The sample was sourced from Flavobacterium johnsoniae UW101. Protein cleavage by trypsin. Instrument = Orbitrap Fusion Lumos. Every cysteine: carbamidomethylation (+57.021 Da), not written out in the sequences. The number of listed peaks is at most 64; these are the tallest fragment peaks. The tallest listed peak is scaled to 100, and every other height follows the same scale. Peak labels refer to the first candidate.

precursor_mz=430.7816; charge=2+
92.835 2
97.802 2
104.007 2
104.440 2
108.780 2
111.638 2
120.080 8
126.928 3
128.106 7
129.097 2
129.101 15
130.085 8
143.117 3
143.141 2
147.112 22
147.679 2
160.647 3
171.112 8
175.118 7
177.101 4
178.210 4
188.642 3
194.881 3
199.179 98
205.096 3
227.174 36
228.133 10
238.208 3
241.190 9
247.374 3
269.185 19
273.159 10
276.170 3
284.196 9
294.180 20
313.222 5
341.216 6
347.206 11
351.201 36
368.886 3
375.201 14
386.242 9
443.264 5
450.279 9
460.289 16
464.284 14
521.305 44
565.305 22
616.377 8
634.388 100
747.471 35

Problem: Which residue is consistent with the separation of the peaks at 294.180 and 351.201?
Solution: The interval measures 57.021 and matches glycine (G), residue mass 57.021.

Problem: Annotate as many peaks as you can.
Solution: 120.080 -> Imm-F, 129.101 -> y1-H2O, 130.085 -> y1-NH3, 143.117 -> internal LG-CO, 147.112 -> y1, 171.112 -> internal LG, 177.101 -> internal GF-CO, 199.179 -> a2, 205.096 -> internal GF, 227.174 -> b2, 228.133 -> internal GLG, 276.170 -> y2-H2O, 284.196 -> internal LLG, 294.180 -> y2, 341.216 -> internal LGLG, 351.201 -> y3, 375.201 -> internal GLGF, 464.284 -> y4, 521.305 -> y5, 634.388 -> y6, 747.471 -> y7

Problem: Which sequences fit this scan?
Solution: ILLGLGFK (99%)